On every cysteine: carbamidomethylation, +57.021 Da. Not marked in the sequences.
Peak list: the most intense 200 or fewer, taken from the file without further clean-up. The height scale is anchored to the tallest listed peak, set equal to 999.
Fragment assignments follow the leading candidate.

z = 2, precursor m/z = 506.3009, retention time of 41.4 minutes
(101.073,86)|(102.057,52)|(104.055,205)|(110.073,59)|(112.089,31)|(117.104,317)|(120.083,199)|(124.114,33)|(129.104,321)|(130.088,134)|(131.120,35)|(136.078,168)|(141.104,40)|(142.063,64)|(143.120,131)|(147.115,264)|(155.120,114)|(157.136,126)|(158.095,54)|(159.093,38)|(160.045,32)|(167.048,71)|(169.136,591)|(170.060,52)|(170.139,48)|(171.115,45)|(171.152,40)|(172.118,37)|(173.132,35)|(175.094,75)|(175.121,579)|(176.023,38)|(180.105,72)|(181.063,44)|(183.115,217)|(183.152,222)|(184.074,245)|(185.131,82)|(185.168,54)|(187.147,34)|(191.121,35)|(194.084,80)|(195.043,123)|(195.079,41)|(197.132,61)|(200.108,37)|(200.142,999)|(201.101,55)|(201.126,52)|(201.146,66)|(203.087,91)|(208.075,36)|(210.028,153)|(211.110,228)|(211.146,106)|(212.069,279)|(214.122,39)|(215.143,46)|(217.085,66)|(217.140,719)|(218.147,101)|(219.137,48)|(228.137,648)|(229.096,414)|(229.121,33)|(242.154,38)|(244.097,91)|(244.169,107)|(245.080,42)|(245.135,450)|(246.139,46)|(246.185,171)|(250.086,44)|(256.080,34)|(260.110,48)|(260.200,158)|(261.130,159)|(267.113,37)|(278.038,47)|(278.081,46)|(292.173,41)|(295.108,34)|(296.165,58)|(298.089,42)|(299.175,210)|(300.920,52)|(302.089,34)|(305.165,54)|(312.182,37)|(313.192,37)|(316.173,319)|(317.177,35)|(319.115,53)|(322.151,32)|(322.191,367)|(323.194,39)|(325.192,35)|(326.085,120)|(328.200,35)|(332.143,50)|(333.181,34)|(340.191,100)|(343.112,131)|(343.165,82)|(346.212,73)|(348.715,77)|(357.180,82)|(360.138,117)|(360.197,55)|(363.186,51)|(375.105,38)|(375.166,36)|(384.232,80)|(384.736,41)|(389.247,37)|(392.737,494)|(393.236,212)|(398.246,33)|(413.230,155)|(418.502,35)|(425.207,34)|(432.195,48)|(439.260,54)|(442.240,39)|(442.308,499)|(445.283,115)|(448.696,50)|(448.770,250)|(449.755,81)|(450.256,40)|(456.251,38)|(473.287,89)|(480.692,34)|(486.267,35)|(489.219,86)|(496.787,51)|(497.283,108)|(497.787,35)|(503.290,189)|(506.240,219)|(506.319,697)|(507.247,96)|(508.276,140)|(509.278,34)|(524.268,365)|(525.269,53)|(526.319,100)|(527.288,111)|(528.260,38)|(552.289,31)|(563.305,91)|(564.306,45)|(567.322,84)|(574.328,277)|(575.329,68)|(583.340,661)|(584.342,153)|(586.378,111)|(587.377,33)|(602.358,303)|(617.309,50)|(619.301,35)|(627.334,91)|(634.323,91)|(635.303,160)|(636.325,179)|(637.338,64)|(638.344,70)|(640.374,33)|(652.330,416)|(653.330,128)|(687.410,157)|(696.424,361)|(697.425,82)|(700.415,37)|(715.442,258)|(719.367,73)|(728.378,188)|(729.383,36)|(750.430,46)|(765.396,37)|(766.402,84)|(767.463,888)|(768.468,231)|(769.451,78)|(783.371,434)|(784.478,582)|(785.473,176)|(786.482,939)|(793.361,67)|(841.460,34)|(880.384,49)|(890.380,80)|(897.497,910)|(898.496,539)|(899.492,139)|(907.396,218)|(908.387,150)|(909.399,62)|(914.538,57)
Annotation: 175.121 is y1 +R, 312.182 is y2 +H, 413.230 is y3 +T, 526.319 is y4 +L, 583.340 is y5 +G, 292.173 is y5++, 696.424 is y6 +L, 348.715 is y6++, 767.463 is y7 +A, 384.232 is y7++, 449.755 is y8++ +M, 245.135 is b2 +LM, 316.173 is b3 +A, 700.415 is b7, 158.095 is y1-NH3, 750.430 is y7-NH3, 217.140 is a2, 242.154 is int ALG, 104.055 is imm(M), 110.073 is imm(H), 112.089 is imm(R-NH3), 246.139 is b2 M+1, 317.177 is b3 M+1, 384.736 is y7++ M+1, 450.256 is y8++ M+1, 584.342 is y5 M+1, 697.425 is y6 M+1, 768.468 is y7 M+1
First choice: LMALGLTHR
Estimated confidence: 0.98
PTMs: none | Elemental formula: C44H78N14O11S | Share of listed intensity explained: 20% | Bond coverage: 8 of 8 | Protein: MraY family glycosyltransferase (RAK27_08950, A0AAW9JTB8) | Location: 280-288 | Observed mass: 1010.587 Da | Order taken from the database: none

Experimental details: The sample: material: bacterial cells; medium: meat simulation medium; time: exponential growth phase. Proteolysis: trypsin. The instrument was Q Exactive HF-X, and the fragmentation method was HCD.